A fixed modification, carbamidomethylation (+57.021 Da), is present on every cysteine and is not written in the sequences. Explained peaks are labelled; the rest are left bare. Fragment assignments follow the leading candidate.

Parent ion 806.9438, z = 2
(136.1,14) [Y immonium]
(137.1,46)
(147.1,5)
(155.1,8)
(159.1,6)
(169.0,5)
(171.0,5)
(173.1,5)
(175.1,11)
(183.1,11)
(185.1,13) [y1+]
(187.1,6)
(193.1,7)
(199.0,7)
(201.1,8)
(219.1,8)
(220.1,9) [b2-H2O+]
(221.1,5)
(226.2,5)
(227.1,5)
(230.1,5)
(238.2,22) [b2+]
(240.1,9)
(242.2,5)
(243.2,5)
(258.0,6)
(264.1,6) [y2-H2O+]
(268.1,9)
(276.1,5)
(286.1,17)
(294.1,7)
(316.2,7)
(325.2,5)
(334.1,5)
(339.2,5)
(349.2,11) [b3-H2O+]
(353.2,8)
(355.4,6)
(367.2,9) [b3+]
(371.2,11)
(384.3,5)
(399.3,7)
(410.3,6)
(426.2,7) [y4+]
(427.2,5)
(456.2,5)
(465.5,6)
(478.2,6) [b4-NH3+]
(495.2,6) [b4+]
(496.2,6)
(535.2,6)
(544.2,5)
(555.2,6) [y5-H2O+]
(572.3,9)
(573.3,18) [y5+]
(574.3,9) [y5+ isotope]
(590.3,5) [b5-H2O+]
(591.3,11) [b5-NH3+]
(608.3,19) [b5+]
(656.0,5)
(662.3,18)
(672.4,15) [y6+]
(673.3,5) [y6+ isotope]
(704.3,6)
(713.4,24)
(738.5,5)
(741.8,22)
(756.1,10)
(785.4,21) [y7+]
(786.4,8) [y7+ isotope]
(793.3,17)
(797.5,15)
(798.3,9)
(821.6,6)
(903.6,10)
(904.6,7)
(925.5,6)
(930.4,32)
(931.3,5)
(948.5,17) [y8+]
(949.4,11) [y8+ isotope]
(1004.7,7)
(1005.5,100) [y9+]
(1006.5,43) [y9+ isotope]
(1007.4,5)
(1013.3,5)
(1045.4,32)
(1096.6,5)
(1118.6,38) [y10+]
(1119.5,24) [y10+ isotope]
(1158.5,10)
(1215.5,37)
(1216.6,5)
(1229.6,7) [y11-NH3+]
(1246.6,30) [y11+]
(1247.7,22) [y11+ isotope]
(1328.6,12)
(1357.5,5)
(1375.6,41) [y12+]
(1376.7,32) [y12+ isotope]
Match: TK[Label:13C(6)15N(2)]EQLGYIVFSGPR[Label:13C(6)15N(4)]
Probability: 0.99
Also possible: none
Elemental formula: C61[13C]12H115N13[15N]6O21
Theoretical neutral mass: 1611.8740 Da
Precursor mass error: -0.6 ppm
Backbone bonds with an ion: 10 of 13
From protein: Insulin-degrading enzyme (IDE, P14735)
Organism: Homo sapiens
Neutral mass: 1611.873 Da
Order not shown by the fragments: T1-K2, S11-P13

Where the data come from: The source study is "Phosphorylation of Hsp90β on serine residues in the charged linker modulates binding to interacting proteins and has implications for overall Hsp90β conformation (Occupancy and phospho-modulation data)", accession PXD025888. Derived from Homo sapiens. MS used: Orbitrap Fusion. Fragments were measured at unit resolution, so match them within 0.5 m/z.